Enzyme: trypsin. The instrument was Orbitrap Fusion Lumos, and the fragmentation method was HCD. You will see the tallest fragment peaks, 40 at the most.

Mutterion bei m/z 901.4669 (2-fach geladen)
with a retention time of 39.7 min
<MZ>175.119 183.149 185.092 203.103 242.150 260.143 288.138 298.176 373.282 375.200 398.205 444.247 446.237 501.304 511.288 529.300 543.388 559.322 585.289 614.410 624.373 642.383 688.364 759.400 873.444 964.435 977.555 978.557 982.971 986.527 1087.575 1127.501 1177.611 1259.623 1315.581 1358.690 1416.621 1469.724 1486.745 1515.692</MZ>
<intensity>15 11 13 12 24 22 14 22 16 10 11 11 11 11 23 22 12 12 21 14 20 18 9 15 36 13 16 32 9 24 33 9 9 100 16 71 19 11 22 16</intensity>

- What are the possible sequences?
  TTLQVD[Carbamidomethyl]TLNAELAAER (90%)

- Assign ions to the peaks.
  175.119 (y1), 185.092 (b2-H2O), 203.103 (b2), 242.150 (int LQ), 298.176 (b3-H2O), 375.200 (y3), 444.247 (b4), 446.237 (y4), 559.322 (y5), 688.364 (y6), 759.400 (y7), 873.444 (y8), 986.527 (y9), 1087.575 (y10), 1259.623 (y11), 1358.690 (y12), 1469.724 (y13-NH3), 1486.745 (y13)